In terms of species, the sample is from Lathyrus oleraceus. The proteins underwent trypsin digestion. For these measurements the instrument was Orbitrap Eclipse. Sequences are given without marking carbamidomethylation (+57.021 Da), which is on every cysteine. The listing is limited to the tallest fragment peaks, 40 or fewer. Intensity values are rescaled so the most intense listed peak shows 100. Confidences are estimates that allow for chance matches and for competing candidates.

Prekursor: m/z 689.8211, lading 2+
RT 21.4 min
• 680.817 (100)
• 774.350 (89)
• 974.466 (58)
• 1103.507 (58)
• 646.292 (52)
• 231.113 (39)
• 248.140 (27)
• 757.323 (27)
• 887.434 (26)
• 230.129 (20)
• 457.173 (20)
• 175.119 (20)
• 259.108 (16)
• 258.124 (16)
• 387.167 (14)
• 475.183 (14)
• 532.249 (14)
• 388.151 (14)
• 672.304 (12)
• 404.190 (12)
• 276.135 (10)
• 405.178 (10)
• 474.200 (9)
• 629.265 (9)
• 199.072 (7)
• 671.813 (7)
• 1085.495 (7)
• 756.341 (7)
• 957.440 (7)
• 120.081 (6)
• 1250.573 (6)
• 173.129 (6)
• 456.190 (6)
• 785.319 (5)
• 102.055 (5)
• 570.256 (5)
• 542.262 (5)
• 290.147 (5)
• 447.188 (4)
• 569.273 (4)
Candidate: QFESIQNQNDR
How sure: 99%
PTMs: none; Calculated monoisotopic mass: 1377.6273 Da; Cleavages seen: 10 of 10; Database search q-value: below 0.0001; Species: Pisum sativum; Measured neutral mass: 1377.628 Da
Ion assignments:
• 680.817 (100) [p-H2O++]
• 774.350 (89) [y6]
• 974.466 (58) [y8]
• 1103.507 (58) [y9]
• 646.292 (52) [y5]
• 231.113 (39) [?]
• 248.140 (27) [a2]
• 757.323 (27) [y6-NH3]
• 887.434 (26) [y7]
• 230.129 (20) [?]
• 457.173 (20) [?]
• 175.119 (20) [y1]
• 259.108 (16) [b2-NH3]
• 258.124 (16) [b2-H2O]
• 387.167 (14) [b3-H2O]
• 475.183 (14) [b4-NH3]
• 532.249 (14) [y4]
• 388.151 (14) [b3-NH3]
• 672.304 (12) [?]
• 404.190 (12) [y3]
• 276.135 (10) [b2]
• 405.178 (10) [b3]
• 474.200 (9) [b4-H2O]
• 629.265 (9) [y5-NH3]
• 199.072 (7) [?]
• 671.813 (7) [?]
• 1085.495 (7) [y9-H2O]
• 756.341 (7) [y6-H2O]
• 957.440 (7) [b8-H2O]
• 120.081 (6) [imm(F)]
• 1250.573 (6) [y10]
• 173.129 (6) [?]
• 456.190 (6) [?]
• 785.319 (5) [?]
• 102.055 (5) [imm(E)]
• 570.256 (5) [?]
• 542.262 (5) [?]
• 290.147 (5) [y2]
• 447.188 (4) [?]
• 569.273 (4) [?]